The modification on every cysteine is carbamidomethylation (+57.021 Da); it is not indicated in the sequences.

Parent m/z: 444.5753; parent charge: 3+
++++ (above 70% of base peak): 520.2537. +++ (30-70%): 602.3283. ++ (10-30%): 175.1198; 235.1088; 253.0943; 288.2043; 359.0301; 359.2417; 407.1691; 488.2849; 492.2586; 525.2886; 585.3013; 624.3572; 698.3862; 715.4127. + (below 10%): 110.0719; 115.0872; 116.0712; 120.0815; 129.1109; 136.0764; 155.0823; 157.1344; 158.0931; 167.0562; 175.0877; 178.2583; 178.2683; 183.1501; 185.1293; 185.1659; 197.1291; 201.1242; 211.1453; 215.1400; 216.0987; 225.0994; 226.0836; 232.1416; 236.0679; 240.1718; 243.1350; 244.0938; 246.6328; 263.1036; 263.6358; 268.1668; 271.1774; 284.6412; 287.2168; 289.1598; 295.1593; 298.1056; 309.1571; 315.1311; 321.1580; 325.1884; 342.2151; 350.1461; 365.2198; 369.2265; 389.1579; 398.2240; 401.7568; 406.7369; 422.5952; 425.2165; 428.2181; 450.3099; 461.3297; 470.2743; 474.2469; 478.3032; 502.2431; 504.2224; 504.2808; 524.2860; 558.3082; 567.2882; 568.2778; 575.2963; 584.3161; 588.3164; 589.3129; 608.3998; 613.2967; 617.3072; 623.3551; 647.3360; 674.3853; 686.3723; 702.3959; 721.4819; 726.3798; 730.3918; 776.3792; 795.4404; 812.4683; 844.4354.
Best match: DHPGLPLNEAIR 99%
Modifications: none
Chemical formula: C58H94N18O18
Error: +3.5 ppm
Cleavages seen: 10 of 11
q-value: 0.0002
Organism: Rhizobium etli
Measured neutral mass: 1330.704 Da
Order not shown by the fragments: D1-H2
Annotation: H immonium 110.0719, internal PG 155.0823, internal AI-CO 157.1344, y1-NH3 158.0931, y1 175.1198, internal LP-CO 183.1501, internal AI 185.1293, internal LP 211.1453, internal NE-CO 216.0987, a2 225.0994, internal NE-H2O 226.0836, internal NE 244.0938, b2 253.0943, internal PGL 268.1668, y2-NH3 271.1774, y2 288.2043, b6++ 309.1571, internal NEA 315.1311, internal PLN 325.1884, y3-NH3 342.2151, b3 350.1461, y3 359.2417, internal PGLP 365.2198, b4-H2O 389.1579, y7-NH3++ 398.2240, y7++ 406.7369, b4 407.1691, internal LNEA 428.2181, y4-H2O 470.2743, internal PGLPL 478.3032, y4 488.2849, a5 492.2586, b5-H2O 502.2431, b5 520.2537, y5-H2O 584.3161, y5-NH3 585.3013, a6 589.3129, y5 602.3283, b6 617.3072, y6-NH3 698.3862, a7 702.3959, y6 715.4127, b7 730.3918, y7-NH3 795.4404, y7 812.4683, b8 844.4354

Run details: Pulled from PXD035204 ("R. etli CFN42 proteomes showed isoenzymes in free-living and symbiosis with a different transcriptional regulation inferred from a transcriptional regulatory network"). Material from Rhizobium etli CFN 42 was analysed. Sample details: strain: CFN42; material: bacteroids from root nodules; setting: symbiosis with Phaseolus vulgaris; time: 18 days post-inoculation. Protein digestion was performed with trypsin. Measured on LTQ (HCD).